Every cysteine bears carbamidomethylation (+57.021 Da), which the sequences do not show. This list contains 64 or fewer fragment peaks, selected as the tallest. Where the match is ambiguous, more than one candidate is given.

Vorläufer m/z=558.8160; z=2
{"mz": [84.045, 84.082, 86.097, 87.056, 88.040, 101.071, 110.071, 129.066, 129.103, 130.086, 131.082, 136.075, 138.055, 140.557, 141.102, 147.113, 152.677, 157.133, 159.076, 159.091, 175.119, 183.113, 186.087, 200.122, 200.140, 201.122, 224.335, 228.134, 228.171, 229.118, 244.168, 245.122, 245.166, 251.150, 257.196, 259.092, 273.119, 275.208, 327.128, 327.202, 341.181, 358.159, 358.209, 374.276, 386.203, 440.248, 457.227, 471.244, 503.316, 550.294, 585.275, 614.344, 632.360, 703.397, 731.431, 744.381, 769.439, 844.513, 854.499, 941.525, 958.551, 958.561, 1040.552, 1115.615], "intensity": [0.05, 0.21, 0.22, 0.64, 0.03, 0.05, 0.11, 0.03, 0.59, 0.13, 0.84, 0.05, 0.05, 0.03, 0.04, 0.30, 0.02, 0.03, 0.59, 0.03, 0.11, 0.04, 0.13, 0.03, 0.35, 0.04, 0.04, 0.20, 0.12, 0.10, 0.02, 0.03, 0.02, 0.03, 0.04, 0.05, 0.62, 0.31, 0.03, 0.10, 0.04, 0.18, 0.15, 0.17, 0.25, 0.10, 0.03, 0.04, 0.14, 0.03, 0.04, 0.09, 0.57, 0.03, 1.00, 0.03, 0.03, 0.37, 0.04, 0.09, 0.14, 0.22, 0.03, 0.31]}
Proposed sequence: SANLVEEVKK
Confidence: confident, 99%
Modifications: none
Molecular formula: C48H85N13O17
Explained intensity: 84%
Backbone bonds with an ion: 8 of 9
From protein: Probable quinone oxidoreductase (BJF96_g8850, A0A2J8EYR9)
Protein positions: 204-213
Neutral mass: 1115.617 Da
Peak identities: {"731.431": "y6", "131.082": "a2", "87.056": "N immonium", "273.119": "b3", "129.103": "y1-H2O", "159.076": "b2", "632.360": "y5", "844.513": "y7", "200.140": "int(NL-CO)", "275.208": "y2", "147.113": "y1", "386.203": "b4", "958.561": "y8", "86.097": "L/I immonium", "84.082": "K-NH3 immonium", "228.134": "int(NL)", "358.159": "int(VEE)", "374.276": "y3", "358.209": "a4", "503.316": "y4", "130.086": "y1-NH3", "186.087": "int(AN)", "228.171": "int(VK)", "327.202": "int(NLV)", "229.118": "int(VE)", "941.525": "y8-NH3", "259.092": "int(EE)", "84.045": "E-H2O immonium", "201.122": "int(VE-CO)", "257.196": "y2-H2O", "471.244": "int(LVEE)", "457.227": "int(VEEV)", "245.122": "a3"}

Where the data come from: The sample was taken from Verticillium dahliae JR2. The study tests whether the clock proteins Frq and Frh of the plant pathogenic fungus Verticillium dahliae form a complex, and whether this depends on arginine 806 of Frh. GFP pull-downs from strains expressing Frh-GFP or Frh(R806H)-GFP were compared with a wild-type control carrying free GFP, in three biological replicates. Recorded for this sample: strain: JR2; material: mycelium; medium: simulated xylem medium; time: 2 days; extract: GFP pull-down eluate. Peptides were generated by digestion with trypsin. The peptides were measured on Q Exactive HF. The peak lists were processed by MaxQuant, which moves fragments of known charge to their 1+ m/z.